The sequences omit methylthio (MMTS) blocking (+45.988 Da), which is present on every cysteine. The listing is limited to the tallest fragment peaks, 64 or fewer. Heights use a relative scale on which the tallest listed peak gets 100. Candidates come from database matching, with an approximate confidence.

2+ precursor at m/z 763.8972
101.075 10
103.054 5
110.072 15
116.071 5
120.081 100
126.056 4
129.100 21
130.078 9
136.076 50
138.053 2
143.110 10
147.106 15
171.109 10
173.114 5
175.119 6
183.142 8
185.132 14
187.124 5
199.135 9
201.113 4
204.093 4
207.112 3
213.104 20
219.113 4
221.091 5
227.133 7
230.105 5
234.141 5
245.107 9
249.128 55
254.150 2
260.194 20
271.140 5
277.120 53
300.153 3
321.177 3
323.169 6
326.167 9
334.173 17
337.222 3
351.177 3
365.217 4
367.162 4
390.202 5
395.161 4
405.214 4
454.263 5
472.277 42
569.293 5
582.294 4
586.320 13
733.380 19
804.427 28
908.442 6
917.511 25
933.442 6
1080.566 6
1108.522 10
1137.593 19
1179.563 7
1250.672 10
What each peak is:
* 120.081 = F immonium
* 249.128 = a2
* 277.120 = b2
* 136.076 = Y immonium
* 472.277 = y4
* 804.427 = y7
* 917.511 = y8
* 260.194 = y2
* 733.380 = y6
* 1137.593 = y10
* 334.173 = internal LGY
* 586.320 = y5
* 1250.672 = y11
* 1080.566 = y9
* 390.202 = b3
* 569.293 = y10^2
* 454.263 = y4-H2O
* 221.091 = internal GY
* 405.214 = internal GYLA
* 219.113 = internal AF
* 300.153 = internal ELG
Matches:
#1 FELGYLAFNPDLK - secure, 99%
Mods: none
Chemical formula: C74H107N15O20
Mass error: -1.2 ppm
Cleavages seen: 9 of 12
Residues whose order the peaks leave open: F1-E2, P10-D11, L12-K13

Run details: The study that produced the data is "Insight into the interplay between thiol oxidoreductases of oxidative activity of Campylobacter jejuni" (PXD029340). Source organism: Campylobacter jejuni subsp. jejuni 81116. Conditions of this sample: strain: 81116; genome: CP000814; material: cells; extract: periplasmic proteins (osmotic shock, TCA precipitation); medium: BHI with 5% fetal bovine serum; time: 16-18 h; setting: microaerobic, 37 °C. Protein digestion was performed with trypsin. Measured on Q Exactive.